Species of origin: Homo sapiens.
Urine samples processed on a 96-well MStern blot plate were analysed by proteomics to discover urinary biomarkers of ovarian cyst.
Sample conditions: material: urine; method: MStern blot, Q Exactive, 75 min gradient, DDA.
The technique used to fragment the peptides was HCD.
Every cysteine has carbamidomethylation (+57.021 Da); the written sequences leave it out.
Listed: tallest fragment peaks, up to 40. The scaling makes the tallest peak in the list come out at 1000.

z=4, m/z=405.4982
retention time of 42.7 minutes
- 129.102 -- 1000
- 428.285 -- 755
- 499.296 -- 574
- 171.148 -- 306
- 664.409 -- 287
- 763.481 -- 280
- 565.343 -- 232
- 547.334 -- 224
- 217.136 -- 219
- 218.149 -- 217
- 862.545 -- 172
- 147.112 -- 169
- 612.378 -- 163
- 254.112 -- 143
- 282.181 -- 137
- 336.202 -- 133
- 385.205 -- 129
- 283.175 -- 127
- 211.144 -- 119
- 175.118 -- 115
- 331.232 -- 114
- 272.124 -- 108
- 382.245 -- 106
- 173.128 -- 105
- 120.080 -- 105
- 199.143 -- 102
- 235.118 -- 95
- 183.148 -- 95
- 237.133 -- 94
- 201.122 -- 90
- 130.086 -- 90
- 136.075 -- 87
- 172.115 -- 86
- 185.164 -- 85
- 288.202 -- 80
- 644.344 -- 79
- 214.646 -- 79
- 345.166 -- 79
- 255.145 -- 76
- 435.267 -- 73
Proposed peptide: MLKPSSLVVVHPLAK (0.99)
Molecular formula: C75H131N19O18S
Theoretical neutral mass: 1617.9640 Da
Precursor error: -0.2 ppm
Source protein: Pro-epidermal growth factor (EGF, P01133)
Protein positions: 725-739
Observed mass: 1617.964 Da
Stretches of unproven order: M1-S6
Ion assignments: 129.10 is y1-H2O, 130.09 is y1-NH3, 147.11 is y1, 171.15 is VV-CO internal, 183.15 is PL-CO internal, 199.14 is VV internal, 201.12 is y2-NH3, 211.14 is PL internal, 214.65 is y4 2+, 217.14 is a2, 218.15 is y2, 235.12 is HP internal, 237.13 is VH internal, 254.11 is PSS-H2O internal, 272.12 is PSS internal, 282.18 is PLA internal, 283.18 is y5 2+, 331.23 is y3, 336.20 is VVH internal, 382.25 is y7 2+, 385.21 is PSSL internal, 428.29 is y4, 435.27 is VVVH internal, 565.34 is y5, 644.34 is b6, 664.41 is y6, 763.48 is y7, 862.55 is y8